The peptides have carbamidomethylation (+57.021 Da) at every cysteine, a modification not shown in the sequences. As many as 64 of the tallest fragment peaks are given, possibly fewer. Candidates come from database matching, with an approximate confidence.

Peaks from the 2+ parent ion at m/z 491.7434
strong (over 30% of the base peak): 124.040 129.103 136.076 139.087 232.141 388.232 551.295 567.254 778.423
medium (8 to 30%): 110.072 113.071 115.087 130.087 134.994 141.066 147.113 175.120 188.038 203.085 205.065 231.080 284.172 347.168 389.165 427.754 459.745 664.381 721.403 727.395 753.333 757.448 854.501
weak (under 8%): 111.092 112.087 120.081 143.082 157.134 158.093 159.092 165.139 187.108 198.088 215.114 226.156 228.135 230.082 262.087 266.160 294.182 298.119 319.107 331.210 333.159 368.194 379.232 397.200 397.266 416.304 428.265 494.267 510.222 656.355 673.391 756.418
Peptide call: GM[Oxidation]GGLYGVGR
Estimated confidence: 99%
Molecular formula: C41H67N13O13S
Calculated mass: 981.4702 Da
Precursor error: +2.1 ppm
Explained intensity: 44%
Backbone bonds with an ion: 8 of 9
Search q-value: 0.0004
Order taken from the database: G1-M2
Explained peaks:
- y1+, 175.120
- y2+, 232.141
- y3+, 331.210
- y4+, 388.232
- y5+, 551.295
- y6+, 664.381
- y7+, 721.403
- y8+, 778.423
- b2+, 205.065
- b3+, 262.087
- b4+, 319.107
- y1-NH3+, 158.093
- y2-NH3+, 215.114
- b2-CH4SO+, 141.066
- b3-CH4SO+, 198.088
- b5-CH4SO+, 368.194
- precursor-CH4SO++, 459.745
- internal GGL, 228.135
- imm R-NH3, 112.087
- imm Y, 136.076

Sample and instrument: The sample originates from Bombyx mori. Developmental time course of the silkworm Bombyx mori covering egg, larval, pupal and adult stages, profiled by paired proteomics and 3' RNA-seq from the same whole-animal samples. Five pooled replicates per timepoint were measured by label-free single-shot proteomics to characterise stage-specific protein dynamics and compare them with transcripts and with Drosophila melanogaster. The sample: material: whole animal; time: pupa, day 3 post-pupation; stage: pupa. Enzyme used for proteolysis: trypsin. Spectra were recorded on Orbitrap Exploris 480 using HCD fragmentation.